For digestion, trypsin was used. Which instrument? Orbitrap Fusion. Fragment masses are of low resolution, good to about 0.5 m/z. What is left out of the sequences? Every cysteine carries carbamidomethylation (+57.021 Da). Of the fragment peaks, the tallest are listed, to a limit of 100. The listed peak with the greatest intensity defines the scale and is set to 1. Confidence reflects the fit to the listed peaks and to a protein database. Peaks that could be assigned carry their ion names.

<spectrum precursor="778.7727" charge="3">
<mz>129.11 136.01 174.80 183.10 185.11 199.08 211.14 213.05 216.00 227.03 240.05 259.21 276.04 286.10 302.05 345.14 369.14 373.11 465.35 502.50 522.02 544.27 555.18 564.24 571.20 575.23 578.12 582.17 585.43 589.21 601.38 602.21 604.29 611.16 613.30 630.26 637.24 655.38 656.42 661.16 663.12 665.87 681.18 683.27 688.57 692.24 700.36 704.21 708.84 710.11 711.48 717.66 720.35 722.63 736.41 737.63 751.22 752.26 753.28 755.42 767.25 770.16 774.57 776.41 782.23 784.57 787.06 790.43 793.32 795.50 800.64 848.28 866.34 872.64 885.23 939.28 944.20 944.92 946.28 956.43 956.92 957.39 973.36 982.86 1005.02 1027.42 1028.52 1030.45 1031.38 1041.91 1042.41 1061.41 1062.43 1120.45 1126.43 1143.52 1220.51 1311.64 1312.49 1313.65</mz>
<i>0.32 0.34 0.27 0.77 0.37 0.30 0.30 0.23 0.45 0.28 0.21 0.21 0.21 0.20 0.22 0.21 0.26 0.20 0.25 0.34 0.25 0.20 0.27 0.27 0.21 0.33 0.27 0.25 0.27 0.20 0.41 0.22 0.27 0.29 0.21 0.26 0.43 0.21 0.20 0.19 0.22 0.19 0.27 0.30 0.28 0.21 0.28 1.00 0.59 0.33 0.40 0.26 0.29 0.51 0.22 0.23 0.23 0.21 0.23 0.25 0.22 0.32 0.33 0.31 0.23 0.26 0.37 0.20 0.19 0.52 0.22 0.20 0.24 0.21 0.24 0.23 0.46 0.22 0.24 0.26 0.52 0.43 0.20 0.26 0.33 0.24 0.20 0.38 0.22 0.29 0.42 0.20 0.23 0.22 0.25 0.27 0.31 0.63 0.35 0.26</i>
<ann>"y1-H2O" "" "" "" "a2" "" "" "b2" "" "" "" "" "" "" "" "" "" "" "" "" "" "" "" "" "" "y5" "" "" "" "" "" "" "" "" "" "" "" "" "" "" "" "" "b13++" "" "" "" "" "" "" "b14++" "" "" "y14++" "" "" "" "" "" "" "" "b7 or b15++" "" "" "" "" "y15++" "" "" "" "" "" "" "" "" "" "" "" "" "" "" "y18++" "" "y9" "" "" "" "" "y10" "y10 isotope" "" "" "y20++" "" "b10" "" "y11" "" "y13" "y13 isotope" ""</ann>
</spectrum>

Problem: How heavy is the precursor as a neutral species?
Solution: 2333.296 Da, where the mass equals 3 times (m/z − 1.00728).

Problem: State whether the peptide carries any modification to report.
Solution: No modification to report.

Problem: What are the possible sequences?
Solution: IVPISQEQKPAIGGNNILDSIK - 0.99

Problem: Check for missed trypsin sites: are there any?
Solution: No, none.

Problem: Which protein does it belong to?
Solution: Uncharacterized protein (Tery_3277, Q10ZD5), residues 335 to 356.